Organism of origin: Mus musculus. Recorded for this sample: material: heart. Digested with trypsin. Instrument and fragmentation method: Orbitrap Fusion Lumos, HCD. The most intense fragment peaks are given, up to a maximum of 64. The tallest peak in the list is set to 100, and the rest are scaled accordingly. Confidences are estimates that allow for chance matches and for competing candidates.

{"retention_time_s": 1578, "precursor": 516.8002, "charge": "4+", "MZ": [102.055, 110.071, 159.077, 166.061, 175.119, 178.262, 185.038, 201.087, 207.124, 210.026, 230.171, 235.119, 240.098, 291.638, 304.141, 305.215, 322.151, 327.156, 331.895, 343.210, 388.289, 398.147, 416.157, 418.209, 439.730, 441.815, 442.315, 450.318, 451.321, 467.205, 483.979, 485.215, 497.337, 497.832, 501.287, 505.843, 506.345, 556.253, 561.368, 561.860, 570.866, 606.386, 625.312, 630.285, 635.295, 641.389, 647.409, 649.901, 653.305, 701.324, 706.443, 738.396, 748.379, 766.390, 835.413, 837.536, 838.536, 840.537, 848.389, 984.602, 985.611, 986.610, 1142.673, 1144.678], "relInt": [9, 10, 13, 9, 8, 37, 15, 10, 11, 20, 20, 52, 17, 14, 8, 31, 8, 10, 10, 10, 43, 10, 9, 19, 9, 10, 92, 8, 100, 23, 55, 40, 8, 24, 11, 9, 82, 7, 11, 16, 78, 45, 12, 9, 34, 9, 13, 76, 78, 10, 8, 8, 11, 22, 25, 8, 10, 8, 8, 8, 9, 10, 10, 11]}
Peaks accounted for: y1 +K(tmtpro) (451.321), y2 2+ +K(tmtpro) (442.315), y3 2+ +Q (506.345), y4 2+ +E (570.866), y5 2+ +A (606.386), y6 2+ +S (649.901), y7 2+ +L (706.443), b2 +PH (235.119), b3 +S (322.151), b4 +Y (485.215), b5 2+ +P (291.638), b6 +A (653.305), b6 2+ (327.156), b7 +L (766.390), y3-NH3 2+ (497.832), y4-H2O 2+ (561.860), y6-NH3 2+ (641.389), b3-H2O (304.141), b4-H2O (467.205), b6-H2O (635.295), b7-H2O (748.379), b8-H2O (835.413), b8-H2O 2+ (418.209), a2 (207.124), a6 (625.312), a7 (738.396), internal SA (159.077), internal AE (201.087), internal QK(tmtpro) (561.368), imm(E) (102.055), imm(H) (110.071), whole tag (305.215)
Proposed peptide: PHSYPALSAEQK(tmtpro)K(tmtpro)
Estimated confidence: 99%
Chemical formula: C81[13C]14H152N20[15N]4O26; Error: +2.7 ppm; Explained intensity: 69%; Backbone bonds with an ion: 11 of 12; Source protein: Fructose-bisphosphate aldolase C (Aldoc, P05063); Protein positions: 2-14; Species: Mus musculus; Neutral mass: 2063.172 Da